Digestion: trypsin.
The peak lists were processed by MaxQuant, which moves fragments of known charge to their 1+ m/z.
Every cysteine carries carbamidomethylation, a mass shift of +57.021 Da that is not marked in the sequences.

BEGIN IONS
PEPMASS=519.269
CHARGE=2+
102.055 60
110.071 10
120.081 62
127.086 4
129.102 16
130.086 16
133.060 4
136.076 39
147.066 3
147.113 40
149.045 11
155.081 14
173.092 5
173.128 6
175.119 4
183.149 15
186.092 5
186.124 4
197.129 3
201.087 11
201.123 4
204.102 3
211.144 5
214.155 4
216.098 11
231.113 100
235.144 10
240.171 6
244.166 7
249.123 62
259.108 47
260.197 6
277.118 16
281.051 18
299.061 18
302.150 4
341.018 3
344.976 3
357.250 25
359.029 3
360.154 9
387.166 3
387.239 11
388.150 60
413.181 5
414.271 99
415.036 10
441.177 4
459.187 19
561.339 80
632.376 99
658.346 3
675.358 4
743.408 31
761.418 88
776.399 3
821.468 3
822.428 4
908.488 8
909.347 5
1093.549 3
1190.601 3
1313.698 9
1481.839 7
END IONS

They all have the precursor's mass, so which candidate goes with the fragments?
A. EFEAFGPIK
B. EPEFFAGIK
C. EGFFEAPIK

Option: A; peptide: EFEAFGPIK. Matches (b and y ions) = 9 for A, 3 for B and 4 for C.

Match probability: 99%
Labelled peaks:
| m/z | ion |
|---|---|
| 102.055 | a1+ |
| 120.081 | imm. F |
| 127.086 | internal GP-CO |
| 129.102 | y1-H2O+ |
| 130.086 | y1-NH3+ |
| 147.113 | y1+ |
| 155.081 | internal GP |
| 173.092 | internal EA-CO |
| 183.149 | internal PI-CO |
| 201.087 | internal EA |
| 211.144 | internal PI |
| 249.123 | a2+ |
| 259.108 | b2-H2O+ |
| 260.197 | y2+ |
| 277.118 | b2+ |
| 302.150 | internal FGP |
| 357.250 | y3+ |
| 388.150 | b3-H2O+ |
| 414.271 | y4+ |
| 459.187 | b4-H2O+ |
| 561.339 | y5+ |
| 632.376 | y6+ |
| 743.408 | y7-H2O+ |
| 761.418 | y7+ |
| 908.488 | y8+ |